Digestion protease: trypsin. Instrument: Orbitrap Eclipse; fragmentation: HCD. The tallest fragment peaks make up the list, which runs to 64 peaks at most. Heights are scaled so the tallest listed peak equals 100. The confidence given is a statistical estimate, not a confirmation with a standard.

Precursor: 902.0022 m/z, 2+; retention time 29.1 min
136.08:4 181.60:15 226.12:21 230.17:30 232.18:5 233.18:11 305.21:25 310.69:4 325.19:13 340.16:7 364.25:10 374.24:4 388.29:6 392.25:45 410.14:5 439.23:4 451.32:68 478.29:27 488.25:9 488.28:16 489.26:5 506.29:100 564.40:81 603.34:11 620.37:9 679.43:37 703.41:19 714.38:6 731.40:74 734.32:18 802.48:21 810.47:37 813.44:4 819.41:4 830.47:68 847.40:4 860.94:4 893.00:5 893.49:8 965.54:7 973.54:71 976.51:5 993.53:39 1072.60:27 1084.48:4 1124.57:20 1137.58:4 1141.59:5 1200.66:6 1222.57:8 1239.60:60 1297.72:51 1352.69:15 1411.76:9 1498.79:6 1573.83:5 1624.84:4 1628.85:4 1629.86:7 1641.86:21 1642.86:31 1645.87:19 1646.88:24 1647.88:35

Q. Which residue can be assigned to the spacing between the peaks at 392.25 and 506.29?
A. Between the peaks lies a gap of 114.04, matching asparagine (N), for which the residue mass is 114.04.

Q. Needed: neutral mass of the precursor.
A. The calculation (m/z − 1.00728) × 2 returns 1801.990 Da.

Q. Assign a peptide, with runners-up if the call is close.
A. [TMTpro]-SNPQVYMDIK[TMTpro] (99%)

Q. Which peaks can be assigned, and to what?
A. b2+ 506.29, y2+ 564.40, b4+ 731.40, y5+ 973.54, b5+ 830.47, y1+ 451.32, b8+ 1239.60, y8+ 1297.72, b1+ 392.25, b6+ 993.53, y3+ 679.43, y4+ 810.47, y6+ 1072.60, a2+ 478.29, intact tag 305.21, a5+ 802.48, int. PQ 226.12, b7+ 1124.57, a4+ 703.41, int. PQVYMD 734.32, b2-H2O+ 488.28, b9+ 1352.69, int. PQV 325.19, b3+ 603.34, a1+ 364.25, y9+ 1411.76, int. PQVY 488.25, precursor-NH3++ 893.49, b8-NH3+ 1222.57, int. NPQ 340.16, a6+ 965.54, y7+ 1200.66, b4-NH3+ 714.38, b2-NH3+ 489.26, int. YMD 410.14, precursor-H2O++ 893.00, b6-NH3+ 976.51, int. NPQV 439.23, imm. Y 136.08, b5-NH3+ 813.44

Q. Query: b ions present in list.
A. b1, b2, b3, b4, b5, b6, b7, b8 and b9.

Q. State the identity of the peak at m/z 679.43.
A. Peak m/z 679.43 -> y3+: the last 3 residues (DIK), charge 1+.